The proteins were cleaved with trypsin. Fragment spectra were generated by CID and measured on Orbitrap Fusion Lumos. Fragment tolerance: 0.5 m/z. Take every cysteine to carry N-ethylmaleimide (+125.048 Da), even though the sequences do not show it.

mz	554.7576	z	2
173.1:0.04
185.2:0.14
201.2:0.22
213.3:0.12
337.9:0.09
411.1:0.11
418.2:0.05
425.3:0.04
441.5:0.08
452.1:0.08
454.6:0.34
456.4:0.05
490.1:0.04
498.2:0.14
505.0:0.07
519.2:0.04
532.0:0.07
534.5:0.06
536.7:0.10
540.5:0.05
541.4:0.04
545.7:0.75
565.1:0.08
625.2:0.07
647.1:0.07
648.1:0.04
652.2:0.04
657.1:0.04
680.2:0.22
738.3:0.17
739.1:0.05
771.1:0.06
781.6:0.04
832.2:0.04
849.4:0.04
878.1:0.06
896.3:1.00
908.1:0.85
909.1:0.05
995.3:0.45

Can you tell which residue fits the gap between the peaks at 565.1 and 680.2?
The residue matching the gap of 115.1 is aspartate (D), residue mass 115.0.

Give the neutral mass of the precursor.
Neutral mass = 2 × (m/z − 1.00728) = 1107.501 Da.

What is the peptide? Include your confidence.
ISCDLNYR
Conf.: confident

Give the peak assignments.
y2 337.9
y3 452.1
y4 565.1
y5 680.2
y6 908.1
y6^2+ 454.6
y7 995.3
y7^2+ 498.2
b2 201.2
b5 657.1
b6 771.1
b3-18 411.1
a2 173.1
parent-18^2+ 545.7
y6 M+1 909.1

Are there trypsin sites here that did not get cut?
No site was missed.

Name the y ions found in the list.
y2, y3, y4, y5, y6 and y7.